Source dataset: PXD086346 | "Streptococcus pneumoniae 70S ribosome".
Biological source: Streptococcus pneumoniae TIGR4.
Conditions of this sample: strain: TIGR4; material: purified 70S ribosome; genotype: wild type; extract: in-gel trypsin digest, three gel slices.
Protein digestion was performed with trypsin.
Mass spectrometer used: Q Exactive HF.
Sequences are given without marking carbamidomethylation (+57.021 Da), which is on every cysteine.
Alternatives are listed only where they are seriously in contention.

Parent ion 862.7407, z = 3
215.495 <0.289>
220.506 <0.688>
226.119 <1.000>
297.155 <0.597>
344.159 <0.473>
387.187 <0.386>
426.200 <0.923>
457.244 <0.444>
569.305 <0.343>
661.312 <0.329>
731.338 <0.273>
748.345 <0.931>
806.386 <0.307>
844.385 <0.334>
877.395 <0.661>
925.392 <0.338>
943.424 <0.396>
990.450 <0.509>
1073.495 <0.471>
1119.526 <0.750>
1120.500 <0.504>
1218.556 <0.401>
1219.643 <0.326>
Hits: {"NTQLEEEVPQAEVELESQQEEK": 0.90}
Precursor mass error: +0.9 ppm; Share of listed intensity explained: 64%; Cleavages seen: 8 of 21; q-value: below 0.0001; Protein: Conserved domain protein (SP_0097, A0A0H2UMX9); Protein positions: 45-66; Taxon: Streptococcus pneumoniae; Order taken from the database: N1-Q3, P9-V13, E14-L15, Q18-K22
Annotation: internal-PQ (226.12), internal-PQA (297.16), b(3)+ (344.16), y(3)-H2O+ (387.19), internal-PQAE (426.20), b(4)+ (457.24), y(5)+ (661.31), y(6)-NH3+ (731.34), y(6)+ (748.35), b(7)+ (844.39), y(7)+ (877.40), b(8)+ (943.42), y(9)+ (1119.53)